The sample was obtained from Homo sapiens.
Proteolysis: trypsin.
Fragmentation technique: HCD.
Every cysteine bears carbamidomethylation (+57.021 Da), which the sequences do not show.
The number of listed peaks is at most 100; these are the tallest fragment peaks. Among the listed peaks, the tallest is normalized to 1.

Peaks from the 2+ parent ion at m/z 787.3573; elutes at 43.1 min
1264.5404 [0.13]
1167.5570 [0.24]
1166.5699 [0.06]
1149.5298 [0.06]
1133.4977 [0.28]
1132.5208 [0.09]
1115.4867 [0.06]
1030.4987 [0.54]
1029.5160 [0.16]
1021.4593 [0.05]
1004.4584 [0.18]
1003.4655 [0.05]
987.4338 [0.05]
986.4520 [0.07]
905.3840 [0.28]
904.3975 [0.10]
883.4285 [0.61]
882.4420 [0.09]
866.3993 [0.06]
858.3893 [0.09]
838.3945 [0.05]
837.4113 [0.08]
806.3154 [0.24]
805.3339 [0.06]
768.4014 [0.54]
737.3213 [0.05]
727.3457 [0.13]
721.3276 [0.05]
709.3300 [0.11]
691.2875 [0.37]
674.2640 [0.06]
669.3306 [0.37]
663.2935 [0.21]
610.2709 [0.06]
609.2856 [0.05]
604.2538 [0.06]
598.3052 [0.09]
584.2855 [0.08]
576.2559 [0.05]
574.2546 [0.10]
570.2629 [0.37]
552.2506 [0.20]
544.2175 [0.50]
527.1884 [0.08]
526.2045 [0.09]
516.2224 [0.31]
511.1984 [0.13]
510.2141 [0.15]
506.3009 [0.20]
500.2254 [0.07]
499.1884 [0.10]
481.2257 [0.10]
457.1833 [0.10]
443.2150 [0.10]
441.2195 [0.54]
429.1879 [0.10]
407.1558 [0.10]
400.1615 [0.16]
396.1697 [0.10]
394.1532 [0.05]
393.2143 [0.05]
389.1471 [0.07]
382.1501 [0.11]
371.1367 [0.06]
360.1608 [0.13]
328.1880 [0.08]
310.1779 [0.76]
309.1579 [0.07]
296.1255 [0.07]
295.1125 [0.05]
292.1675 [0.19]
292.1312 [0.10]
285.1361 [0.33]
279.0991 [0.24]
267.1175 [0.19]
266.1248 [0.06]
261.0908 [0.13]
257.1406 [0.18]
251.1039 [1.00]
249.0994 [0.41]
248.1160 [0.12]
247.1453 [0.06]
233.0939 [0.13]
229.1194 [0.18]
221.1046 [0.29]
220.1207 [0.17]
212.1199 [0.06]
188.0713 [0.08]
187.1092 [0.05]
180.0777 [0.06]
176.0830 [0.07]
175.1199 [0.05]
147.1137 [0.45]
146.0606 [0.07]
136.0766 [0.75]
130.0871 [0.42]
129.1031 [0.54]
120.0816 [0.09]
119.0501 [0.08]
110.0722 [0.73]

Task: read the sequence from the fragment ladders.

Precursor: m/z 787.3573; charge: 2+; neutral mass: 1572.700 Da.

The y ladder begins at 19.018 (water plus a proton) and is read from the C-terminus:
y1 147.1137: +128.0959 = K
y2 310.1779: +163.0642 = Y
y3 441.2195: +131.0416 = M
y4 570.2629: +129.0434 = E
y5 669.3306: +99.0677 = V
y6 768.4014: +99.0708 = V
y7 883.4285: +115.0271 = tentatively D
y8 1030.4987: +147.0702 = F
y9 1167.5570: +137.0583 = H
Subtract the last y ion from the whole peptide (MH+): 406.15 = a stretch of undetermined residues

b series read N-terminus first; origin at a proton (1.007):
b2 279.0991: +278.0918 = a gap, perhaps D + Y, or F + M, or M + M(+15.99)
b3 407.1558: +128.0567 = Q
b4 544.2175: +137.0617 = H
b5 691.2875: +147.0700 = F
b6 806.3154: +115.0279 = tentatively D
b7 905.3840: +99.0686 = V
b8 1004.4584: +99.0744 = V
b9 1133.4977: +129.0393 = E
b10 1264.5404: +131.0427 = M
End of the b ladder to MH+ - H2O: 291.16 = a gap, perhaps K + Y

These singly charged ions give only part of the sequence: [278.0918]QHF[115.0279]VVEMYK.

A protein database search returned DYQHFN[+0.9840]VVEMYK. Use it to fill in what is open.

The gap of 278.0918 is DY, calculated 278.090.
The gap of 115.0279 is N[+0.9840], calculated 115.027.
Calculated mass 1572.692 Da; observed 1572.700 Da.

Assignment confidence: 0.99
Annotated peaks: 110.0722 (immonium H), 120.0816 (immonium F), 129.1031 (y1-18), 130.0871 (y1-17), 136.0766 (immonium Y), 147.1137 (y1), 229.1194 (internal VE), 251.1039 (a2), 257.1406 (internal HF-28), 261.0908 (b2-18), 266.1248 (internal QH), 267.1175 (internal MY-28), 279.0991 (b2), 285.1361 (internal HF), 292.1312 (internal YQ), 292.1675 (y2-18), 295.1125 (internal MY), 310.1779 (y2), 328.1880 (internal VVE), 360.1608 (internal VEM), 389.1471 (b3-18), 400.1615 (internal HFN[+0.9840]), 407.1558 (b3), 429.1879 (internal YQH), 441.2195 (y3), 443.2150 (internal N[+0.9840]VVE), 516.2224 (a4), 526.2045 (b4-18), 527.1884 (b4-17), 544.2175 (b4), 552.2506 (y4-18), 570.2629 (y4), 576.2559 (internal YQHF), 584.2855 (y9^2+), 663.2935 (a5), 669.3306 (y5), 674.2640 (b5-17), 691.2875 (b5), 721.3276 (y11-17^2+), 768.4014 (y6), 806.3154 (b6), 866.3993 (y7-17), 883.4285 (y7), 905.3840 (b7), 986.4520 (b8-18), 987.4338 (b8-17), 1004.4584 (b8), 1030.4987 (y8), 1115.4867 (b9-18), 1133.4977 (b9), 1167.5570 (y9), 1264.5404 (b10)